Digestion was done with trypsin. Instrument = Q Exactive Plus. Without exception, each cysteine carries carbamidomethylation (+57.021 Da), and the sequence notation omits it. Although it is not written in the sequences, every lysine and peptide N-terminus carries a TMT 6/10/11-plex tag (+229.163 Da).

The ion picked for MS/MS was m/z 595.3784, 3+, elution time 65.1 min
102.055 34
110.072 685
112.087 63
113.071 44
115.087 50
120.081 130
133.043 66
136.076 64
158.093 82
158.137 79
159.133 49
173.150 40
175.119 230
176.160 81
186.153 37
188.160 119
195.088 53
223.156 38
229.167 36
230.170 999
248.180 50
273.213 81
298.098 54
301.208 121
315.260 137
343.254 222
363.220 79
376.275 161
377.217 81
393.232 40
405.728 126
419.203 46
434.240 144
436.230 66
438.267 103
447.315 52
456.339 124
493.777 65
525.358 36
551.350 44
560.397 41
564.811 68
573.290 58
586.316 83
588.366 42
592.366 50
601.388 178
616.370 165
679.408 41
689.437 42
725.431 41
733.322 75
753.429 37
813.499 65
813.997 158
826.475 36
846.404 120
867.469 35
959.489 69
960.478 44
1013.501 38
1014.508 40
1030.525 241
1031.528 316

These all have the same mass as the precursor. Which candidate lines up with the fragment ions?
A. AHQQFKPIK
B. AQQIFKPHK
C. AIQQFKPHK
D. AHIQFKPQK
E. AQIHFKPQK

Selected: D, AHIQFKPQK. How many b and y ions match? 3 for A, 2 for B, 2 for C, 8 for D and 6 for E.

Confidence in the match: 0.99
Interpreted peaks: 110.072 immonium H | 120.081 immonium F | 230.170 cleaved tag | 273.213 a(1) | 301.208 b(1) | 376.275 y(1) | 438.267 b(2) | 551.350 b(3) | 592.366 b(6)²⁺ | 601.388 y(3) | 679.408 b(4) | 826.475 b(5)
Another precursor seems to contribute: LLCHGGFR, 2+, precursor 594.83. Ions: 175.119 y(1) | 436.230 y(4) | 456.339 b(2) | 573.290 y(5) | 616.370 b(3) | 733.322 y(6) | 753.429 b(4) | 846.404 y(7) | 867.469 b(6)